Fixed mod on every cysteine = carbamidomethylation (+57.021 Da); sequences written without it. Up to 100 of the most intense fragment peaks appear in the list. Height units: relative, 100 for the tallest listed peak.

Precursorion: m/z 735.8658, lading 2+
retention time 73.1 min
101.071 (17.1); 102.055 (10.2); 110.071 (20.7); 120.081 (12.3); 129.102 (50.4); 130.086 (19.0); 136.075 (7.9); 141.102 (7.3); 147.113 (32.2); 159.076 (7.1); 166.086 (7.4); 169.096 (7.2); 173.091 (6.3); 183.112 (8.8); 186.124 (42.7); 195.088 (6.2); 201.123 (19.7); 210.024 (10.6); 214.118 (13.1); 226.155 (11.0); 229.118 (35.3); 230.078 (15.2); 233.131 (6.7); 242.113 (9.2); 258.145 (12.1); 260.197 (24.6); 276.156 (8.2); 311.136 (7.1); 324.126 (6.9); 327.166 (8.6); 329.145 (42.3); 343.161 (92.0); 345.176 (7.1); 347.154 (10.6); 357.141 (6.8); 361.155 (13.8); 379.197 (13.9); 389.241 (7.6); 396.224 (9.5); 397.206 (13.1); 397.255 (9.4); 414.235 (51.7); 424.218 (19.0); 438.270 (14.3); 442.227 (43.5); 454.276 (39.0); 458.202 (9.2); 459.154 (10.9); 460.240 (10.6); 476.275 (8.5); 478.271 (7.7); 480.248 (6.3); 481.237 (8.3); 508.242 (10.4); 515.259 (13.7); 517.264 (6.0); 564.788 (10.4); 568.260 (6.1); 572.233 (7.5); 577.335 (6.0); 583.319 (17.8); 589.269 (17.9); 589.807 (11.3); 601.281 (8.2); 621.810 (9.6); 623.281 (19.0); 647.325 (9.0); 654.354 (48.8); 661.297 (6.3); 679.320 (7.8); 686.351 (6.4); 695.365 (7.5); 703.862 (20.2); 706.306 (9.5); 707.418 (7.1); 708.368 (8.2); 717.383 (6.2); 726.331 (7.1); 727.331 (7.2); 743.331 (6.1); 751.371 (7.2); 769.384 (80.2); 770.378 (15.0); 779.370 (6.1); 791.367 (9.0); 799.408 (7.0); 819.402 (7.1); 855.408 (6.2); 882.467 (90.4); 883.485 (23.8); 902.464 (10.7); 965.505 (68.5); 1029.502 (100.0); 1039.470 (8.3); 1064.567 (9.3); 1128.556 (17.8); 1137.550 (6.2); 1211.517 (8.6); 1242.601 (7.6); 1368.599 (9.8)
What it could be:
- LDNVM[Oxidation]LDAEGHIK (0.99)
Mods: oxidation on M5
Mass error: -0.9 ppm
Share of listed intensity explained: 68%
Cleavages seen: 12 of 12
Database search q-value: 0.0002
Protein match: Protein kinase C gamma type (PRKCG, P05129)
Neutral mass: 1469.717 Da
Stretches of unproven order: none
Identified fragments: 147.113 is y1; 260.197 is y2; 397.255 is y3; 454.276 is y4; 583.319 is y5; 654.354 is y6; 769.384 is y7; 882.467 is y8; 1029.502 is y9; 515.259 is y9 2+; 1128.556 is y10; 564.788 is y10 2+; 1242.601 is y11; 621.810 is y11 2+; 679.320 is y12 2+; 229.118 is b2; 343.161 is b3; 442.227 is b4; 589.269 is b5; 129.102 is y1-H2O; 130.086 is y1-NH3; 751.371 is y7-H2O; 965.505 is y9-CH4SO; 1064.567 is y10-CH4SO; 589.807 is y11-CH4SO 2+; 647.325 is y12-CH4SO 2+; 424.218 is b4-H2O; 572.233 is b5-NH3; 201.123 is a2; 414.235 is a4; 703.862 is parent-CH4SO 2+; 186.124 is internal NV-CO; 195.088 is internal GH; 214.118 is internal NV; 230.078 is internal DN; 329.145 is internal DNV; 361.155 is internal NVM[Oxidation]; 102.055 is imm. E; 110.071 is imm. H

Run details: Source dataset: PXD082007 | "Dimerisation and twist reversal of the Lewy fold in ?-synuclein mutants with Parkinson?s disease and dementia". Sample from Homo sapiens. Experimental condition: material: brain; extract: sarkosyl-insoluble fraction; clinical group: Parkinson's disease; method: label-free LC-MS/MS, Q Exactive Plus. enzyme=trypsin. Fragmentation | HCD.